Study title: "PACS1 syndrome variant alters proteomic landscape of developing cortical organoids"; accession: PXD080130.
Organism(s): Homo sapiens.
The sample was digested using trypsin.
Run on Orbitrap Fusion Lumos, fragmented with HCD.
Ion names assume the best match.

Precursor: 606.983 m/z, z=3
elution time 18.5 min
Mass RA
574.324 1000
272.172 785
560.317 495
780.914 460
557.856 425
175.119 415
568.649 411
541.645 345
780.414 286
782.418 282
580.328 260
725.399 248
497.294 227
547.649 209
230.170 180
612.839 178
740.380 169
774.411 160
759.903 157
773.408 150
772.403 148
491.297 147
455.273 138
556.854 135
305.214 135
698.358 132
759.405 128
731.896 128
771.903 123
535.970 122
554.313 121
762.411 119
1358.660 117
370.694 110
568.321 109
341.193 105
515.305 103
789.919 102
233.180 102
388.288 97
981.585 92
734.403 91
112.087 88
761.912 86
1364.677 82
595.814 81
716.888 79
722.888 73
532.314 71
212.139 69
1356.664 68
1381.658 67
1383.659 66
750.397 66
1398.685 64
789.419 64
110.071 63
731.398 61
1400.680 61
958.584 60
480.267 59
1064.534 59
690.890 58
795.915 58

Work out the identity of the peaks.
175.119 [y1], 272.172 [y2], 981.585 [b3], 491.297 [b3^2], 612.839 [b5^2], 690.890 [b6^2], 341.193 [y3-H3PO4], 497.294 [y4-H3PO4], 740.380 [y6-H3PO4], 370.694 [y6-H3PO4^2], 725.399 [b7-H3PO4^2], 574.324 [precursor-H3PO4^3], 112.087 [Imm-R-NH3], 305.214 [cleaved tag]

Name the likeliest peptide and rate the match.
1) (+304.21)-K(+304.21)EDQDRS(+79.97)PR [0.99]